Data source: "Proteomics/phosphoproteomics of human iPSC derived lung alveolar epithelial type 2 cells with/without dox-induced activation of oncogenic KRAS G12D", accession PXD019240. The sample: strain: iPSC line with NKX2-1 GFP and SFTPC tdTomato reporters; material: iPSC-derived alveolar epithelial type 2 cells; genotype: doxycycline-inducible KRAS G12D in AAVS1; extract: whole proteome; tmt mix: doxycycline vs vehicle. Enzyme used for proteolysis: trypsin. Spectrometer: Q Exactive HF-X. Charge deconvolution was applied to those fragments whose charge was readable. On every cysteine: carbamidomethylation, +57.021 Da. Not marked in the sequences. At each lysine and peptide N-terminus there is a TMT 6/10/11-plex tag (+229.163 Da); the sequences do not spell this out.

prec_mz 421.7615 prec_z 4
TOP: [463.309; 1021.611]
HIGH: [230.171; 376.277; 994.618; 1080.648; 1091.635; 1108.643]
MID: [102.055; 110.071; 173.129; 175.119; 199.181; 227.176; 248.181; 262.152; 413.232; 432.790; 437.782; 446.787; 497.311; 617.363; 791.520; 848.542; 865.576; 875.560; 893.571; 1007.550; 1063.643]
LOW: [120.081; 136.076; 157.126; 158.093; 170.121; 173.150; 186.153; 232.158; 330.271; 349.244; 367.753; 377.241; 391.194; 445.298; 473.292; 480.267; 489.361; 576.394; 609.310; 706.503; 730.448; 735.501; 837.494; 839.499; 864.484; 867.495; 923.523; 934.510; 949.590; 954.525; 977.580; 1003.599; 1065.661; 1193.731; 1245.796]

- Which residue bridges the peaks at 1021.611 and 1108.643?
  The residue mass of serine (S) is 87.032, which matches the gap of 87.032.

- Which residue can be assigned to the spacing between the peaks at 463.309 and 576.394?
  The gap equals 113.085 and corresponds to leucine or isoleucine (L/I), which has a residue mass of 113.084.

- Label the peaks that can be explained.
  376.277 (y1) | 463.309 (y2) | 232.158 (y2^2+) | 576.394 (y3) | 377.241 (b1) | 367.753 (b2^2+) | 791.520 (b3) | 446.787 (b4^2+) | 1021.611 (b5) | 1108.643 (b6) | 445.298 (y2-H2O) | 437.782 (b4-H2O^2+) | 1003.599 (b5-H2O) | 349.244 (a1) | 706.503 (a2) | 1080.648 (a6) | 102.055 (imm E) | 120.081 (imm F) | 230.171 (tag ion)

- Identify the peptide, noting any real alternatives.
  {"FKGTESISK": "high"}